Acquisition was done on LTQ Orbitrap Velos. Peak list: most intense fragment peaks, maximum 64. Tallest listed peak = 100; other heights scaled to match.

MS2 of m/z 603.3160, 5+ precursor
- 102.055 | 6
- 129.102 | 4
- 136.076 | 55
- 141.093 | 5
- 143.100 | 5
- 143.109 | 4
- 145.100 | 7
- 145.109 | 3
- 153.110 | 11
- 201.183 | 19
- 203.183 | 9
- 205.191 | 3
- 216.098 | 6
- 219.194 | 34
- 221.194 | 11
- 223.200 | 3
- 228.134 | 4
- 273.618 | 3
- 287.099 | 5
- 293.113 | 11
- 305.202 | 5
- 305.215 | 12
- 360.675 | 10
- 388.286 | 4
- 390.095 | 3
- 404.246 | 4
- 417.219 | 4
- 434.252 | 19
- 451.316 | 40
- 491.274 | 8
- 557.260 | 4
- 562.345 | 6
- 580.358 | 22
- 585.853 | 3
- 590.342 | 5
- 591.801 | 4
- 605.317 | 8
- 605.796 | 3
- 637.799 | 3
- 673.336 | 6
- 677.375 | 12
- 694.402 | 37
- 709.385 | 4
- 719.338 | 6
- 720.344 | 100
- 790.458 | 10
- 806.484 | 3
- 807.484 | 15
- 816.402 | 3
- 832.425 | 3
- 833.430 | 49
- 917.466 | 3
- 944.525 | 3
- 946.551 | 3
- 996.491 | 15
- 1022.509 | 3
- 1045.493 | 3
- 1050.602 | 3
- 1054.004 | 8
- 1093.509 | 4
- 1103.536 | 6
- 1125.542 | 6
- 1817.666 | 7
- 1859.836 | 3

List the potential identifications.
* (+304.21)-EGNDLYEEM(+15.99)K(+304.21)ESGVINEK(+304.21) (99%)

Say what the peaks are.
720.344 = b4, 136.076 = Imm-Y, 833.430 = b5, 451.316 = y1, 694.402 = y3, 580.358 = y2, 434.252 = b1, 807.484 = y4, 996.491 = b6, 677.375 = y3-NH3, 305.215 = cleaved tag, 293.113 = YE internal, 790.458 = y4-NH3, 491.274 = b2, 1054.004 = b13 2+, 605.317 = b3, 562.345 = y2-H2O, 102.055 = Imm-E, 1103.536 = b14 2+, 1125.542 = b7, 287.099 = GND internal, 404.246 = y4 2+, 709.385 = EM(+15.99)K(+304.21) internal, 228.134 = IN internal, 1045.493 = b13-NH3 2+, 917.466 = b10 2+, 816.402 = b5-NH3, 946.551 = y6-NH3, 1050.602 = y7, 806.484 = y9 2+, 944.525 = y11 2+

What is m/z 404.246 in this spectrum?
The peak at m/z 404.246 is y4 2+: the last 4 residues (INEK), charge 2+.